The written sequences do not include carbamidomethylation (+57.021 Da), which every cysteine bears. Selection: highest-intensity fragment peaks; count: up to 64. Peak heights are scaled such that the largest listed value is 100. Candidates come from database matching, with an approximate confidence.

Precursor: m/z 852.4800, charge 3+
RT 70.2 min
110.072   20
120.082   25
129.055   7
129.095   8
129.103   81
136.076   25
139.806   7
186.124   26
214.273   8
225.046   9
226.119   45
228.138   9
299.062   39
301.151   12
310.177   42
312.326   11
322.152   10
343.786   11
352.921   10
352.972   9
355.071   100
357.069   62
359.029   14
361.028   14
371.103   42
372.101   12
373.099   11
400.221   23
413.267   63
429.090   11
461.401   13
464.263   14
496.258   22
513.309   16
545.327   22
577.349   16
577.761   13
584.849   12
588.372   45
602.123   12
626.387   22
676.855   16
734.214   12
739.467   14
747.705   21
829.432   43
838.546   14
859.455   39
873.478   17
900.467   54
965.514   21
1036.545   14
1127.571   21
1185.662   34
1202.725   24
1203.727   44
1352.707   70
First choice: GKDVLLLVHNLPQNLAGYIWYK picked at isotope +1
Assignment confidence: likely
Runners-up: GKDVLLLVHN(+0.98)LPQNLAGYIWYK, long shot
Precursor neutral mass: 2554.418 Da (M+1 peak)
Marked peaks for the first candidate:
110.072   20 (Imm-H)
120.082   25 (?)
129.055   7 (?)
129.095   8 (?)
129.103   81 (y1-H2O)
136.076   25 (Imm-Y)
139.806   7 (?)
186.124   26 (b2)
214.273   8 (?)
225.046   9 (?)
226.119   45 (?)
228.138   9 (?)
299.062   39 (?)
301.151   12 (b3)
310.177   42 (y2)
312.326   11 (?)
322.152   10 (?)
343.786   11 (?)
352.921   10 (?)
352.972   9 (?)
355.071   100 (?)
357.069   62 (?)
359.029   14 (?)
361.028   14 (?)
371.103   42 (?)
372.101   12 (?)
373.099   11 (?)
400.221   23 (b4)
413.267   63 (?)
429.090   11 (?)
461.401   13 (?)
464.263   14 (int(LVHN))
496.258   22 (y3)
513.309   16 (b5)
545.327   22 (b10 2+)
577.349   16 (?)
577.761   13 (?)
584.849   12 (?)
588.372   45 (?)
602.123   12 (?)
626.387   22 (b6)
676.855   16 (y11 2+)
734.214   12 (?)
739.467   14 (b7)
747.705   21 (?)
829.432   43 (y6)
838.546   14 (b8)
859.455   39 (?)
873.478   17 (?)
900.467   54 (y7)
965.514   21 (?)
1036.545   14 (?)
1127.571   21 (?)
1185.662   34 (?)
1202.725   24 (b11)
1203.727   44 (b11 isotope)
1352.707   70 (y11)

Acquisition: The sample was taken from Homo sapiens. Protein digestion was performed with trypsin. The method of fragmentation was HCD.